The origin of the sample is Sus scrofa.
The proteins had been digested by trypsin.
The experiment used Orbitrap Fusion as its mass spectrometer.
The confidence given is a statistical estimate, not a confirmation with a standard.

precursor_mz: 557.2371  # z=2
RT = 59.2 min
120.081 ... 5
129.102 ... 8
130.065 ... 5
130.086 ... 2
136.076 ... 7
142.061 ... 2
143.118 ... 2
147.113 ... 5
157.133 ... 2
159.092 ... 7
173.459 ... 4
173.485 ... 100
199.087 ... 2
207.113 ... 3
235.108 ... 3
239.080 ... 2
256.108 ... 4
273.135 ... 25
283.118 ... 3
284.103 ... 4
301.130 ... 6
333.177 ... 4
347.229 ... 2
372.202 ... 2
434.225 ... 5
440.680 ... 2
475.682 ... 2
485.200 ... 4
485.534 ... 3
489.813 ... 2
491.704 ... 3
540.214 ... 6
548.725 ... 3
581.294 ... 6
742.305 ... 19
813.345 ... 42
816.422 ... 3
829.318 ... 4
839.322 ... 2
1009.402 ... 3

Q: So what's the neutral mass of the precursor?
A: M = (m/z − 1.00728) × 2 = 1112.460 Da.

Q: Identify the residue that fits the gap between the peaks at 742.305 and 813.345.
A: The residue mass of alanine (A) is 71.037, which matches the gap of 71.040.

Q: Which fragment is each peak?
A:
- 120.081: immonium F
- 129.102: y1-H2O
- 130.086: y1-NH3
- 147.113: y1
- 159.092: immonium W
- 273.135: a2
- 283.118: b2-H2O
- 284.103: b2-NH3
- 301.130: b2
- 333.177: y3
- 434.225: y4
- 491.704: y8-NH3²⁺
- 548.725: precursor-NH3²⁺
- 581.294: y5
- 742.305: y6
- 813.345: y7

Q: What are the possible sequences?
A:
* NWAC[+58.0055]FTGEK (prob. 0.99)

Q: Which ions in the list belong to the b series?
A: b2.